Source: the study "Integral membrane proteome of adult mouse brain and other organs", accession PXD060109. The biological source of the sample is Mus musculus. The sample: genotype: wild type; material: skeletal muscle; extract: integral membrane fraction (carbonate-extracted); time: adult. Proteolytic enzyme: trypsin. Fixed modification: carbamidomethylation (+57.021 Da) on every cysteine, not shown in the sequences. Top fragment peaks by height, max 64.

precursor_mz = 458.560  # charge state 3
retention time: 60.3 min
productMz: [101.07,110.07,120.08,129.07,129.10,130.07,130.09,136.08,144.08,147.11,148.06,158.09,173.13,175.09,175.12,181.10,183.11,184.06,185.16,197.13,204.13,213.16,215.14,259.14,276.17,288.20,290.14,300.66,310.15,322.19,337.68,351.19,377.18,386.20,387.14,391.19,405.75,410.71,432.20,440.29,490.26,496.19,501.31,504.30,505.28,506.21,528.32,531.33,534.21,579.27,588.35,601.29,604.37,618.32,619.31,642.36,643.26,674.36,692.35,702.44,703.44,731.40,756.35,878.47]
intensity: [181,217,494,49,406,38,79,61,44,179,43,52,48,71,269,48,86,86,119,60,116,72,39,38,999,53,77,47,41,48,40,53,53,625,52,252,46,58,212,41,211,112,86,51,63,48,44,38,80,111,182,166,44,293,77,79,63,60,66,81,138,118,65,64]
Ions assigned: 175.12 -> y1 +R, 276.17 -> y2 +T, 391.19 -> y3 +D, 490.26 -> y4 +V, 618.32 -> y5 +Q, 731.40 -> y6 +L, 878.47 -> y7 +F, 496.19 -> b4, 643.26 -> b5 +F, 756.35 -> b6 +L, 158.09 -> y1-NH3, 259.14 -> y2-NH3, 601.29 -> y5-NH3, 300.66 -> y5-H2O++, 181.10 -> b2-CH4SO, 432.20 -> b4-CH4SO, 579.27 -> b5-CH4SO, 692.35 -> b6-CH4SO, 101.07 -> immonium Q, 110.07 -> immonium H, 120.08 -> immonium F
Call: M[Oxidation]PNHFLQVDTR (confident)
Modifications: oxidation on M1
Formula: C59H92N18O18S
Calculated monoisotopic mass: 1372.6558 Da
Share of listed intensity explained: 51%
Bonds covered: 7 of 10
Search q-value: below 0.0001
Protein match: Ryanodine receptor 1 (Ryr1, E9PZQ0)
Organism: Mus musculus